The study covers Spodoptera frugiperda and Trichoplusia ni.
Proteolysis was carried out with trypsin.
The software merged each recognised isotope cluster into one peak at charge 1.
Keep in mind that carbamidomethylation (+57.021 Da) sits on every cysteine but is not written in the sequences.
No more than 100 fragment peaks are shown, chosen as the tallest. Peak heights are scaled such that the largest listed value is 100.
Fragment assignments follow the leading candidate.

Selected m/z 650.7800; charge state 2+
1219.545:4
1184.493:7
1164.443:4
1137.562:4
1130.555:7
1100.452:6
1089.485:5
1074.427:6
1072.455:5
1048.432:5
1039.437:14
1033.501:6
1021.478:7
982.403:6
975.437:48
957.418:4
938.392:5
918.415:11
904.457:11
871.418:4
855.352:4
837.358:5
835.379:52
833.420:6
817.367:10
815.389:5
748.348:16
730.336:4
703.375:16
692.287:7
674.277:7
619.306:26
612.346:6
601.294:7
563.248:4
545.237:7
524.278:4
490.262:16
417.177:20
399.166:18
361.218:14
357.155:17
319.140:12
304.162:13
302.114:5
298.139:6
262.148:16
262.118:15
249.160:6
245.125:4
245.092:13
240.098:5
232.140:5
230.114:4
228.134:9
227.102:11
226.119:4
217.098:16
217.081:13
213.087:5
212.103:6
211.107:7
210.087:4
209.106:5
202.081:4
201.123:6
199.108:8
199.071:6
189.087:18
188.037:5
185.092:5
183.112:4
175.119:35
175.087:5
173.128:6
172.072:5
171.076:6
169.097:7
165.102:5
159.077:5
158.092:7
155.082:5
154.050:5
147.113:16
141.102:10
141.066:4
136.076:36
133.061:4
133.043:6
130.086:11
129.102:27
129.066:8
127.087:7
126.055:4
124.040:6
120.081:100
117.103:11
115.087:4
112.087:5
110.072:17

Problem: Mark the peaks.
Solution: 112.087 immonium R-NH3, 120.081 immonium F, 158.092 y1-NH3, 175.119 y1, 245.092 b2-NH3, 245.125 y2-NH3, 262.118 b2, 262.148 y2, 302.114 b3-NH3, 319.140 b3, 361.218 y3, 490.262 y4, 601.294 y5-H2O, 619.306 y5, 730.336 y6-H2O, 748.348 y6, 817.367 y7-H2O, 835.379 y7, 918.415 y8-CH4SO, 975.437 y9-CH4SO, 982.403 y8, 1039.437 y9, 1089.485 y10-CH4SO

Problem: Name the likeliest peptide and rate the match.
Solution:
1. FNGM[+15.9949]SEEEVSR, 0.99

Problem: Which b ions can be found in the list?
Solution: b2 and b3.

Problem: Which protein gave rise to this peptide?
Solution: G/T mismatch-specific thymine DNA glycosylase (SFRICE_014079, A0A2H1WW80, Spodoptera frugiperda), residues 238 to 248; it is shared, with other genes numbering 2.